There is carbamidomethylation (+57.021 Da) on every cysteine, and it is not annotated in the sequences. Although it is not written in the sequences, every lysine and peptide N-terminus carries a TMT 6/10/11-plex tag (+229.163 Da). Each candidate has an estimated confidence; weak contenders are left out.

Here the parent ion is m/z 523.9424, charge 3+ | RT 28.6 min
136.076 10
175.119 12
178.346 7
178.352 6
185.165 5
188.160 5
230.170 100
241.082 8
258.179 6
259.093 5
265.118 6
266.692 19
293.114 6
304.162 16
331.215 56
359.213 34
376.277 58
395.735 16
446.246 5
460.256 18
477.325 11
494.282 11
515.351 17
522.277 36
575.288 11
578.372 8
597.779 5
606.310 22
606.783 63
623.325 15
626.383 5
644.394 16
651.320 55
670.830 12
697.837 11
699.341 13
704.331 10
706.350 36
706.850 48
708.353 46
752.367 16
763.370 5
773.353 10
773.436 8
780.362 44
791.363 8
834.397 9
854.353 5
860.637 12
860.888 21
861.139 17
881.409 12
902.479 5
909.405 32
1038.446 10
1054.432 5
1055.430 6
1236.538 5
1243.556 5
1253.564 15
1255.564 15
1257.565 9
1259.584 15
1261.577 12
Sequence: EYEEEERK
Certainty: 0.99
Mods: only the fixed ones
Chemical formula: C62[13C]8H110N14[15N]2O24
Calculated monoisotopic mass: 1568.8088 Da
Error: -2.2 ppm
Bonds covered: 7 of 7
Stretches of unproven order: none
Peak labels: imm Y at 136.076, tag ion at 230.170, internal EE-H2O at 241.082, y2-NH3 2+ at 258.179, internal EE at 259.093, internal YE-CO at 265.118, y2 2+ at 266.692, internal YE at 293.114, y3 2+ at 331.215, b1 at 359.213, y1 at 376.277, y4 2+ at 395.735, y5 2+ at 460.256, a2 at 494.282, y2-NH3 at 515.351, b2 at 522.277, b7 2+ at 597.779, y7 2+ at 606.310, a3 at 623.325, y3-NH3 at 644.394, b3 at 651.320, a4 at 752.367, y4-NH3 at 773.436, b4 at 780.362, a5 at 881.409, y5-NH3 at 902.479, b5 at 909.405, b6 at 1038.446

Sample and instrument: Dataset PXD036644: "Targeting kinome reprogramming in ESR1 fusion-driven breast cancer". Species in the dataset: Homo sapiens and Mus musculus. Digestion: trypsin. How were the spectra acquired? On LTQ Orbitrap, using HCD.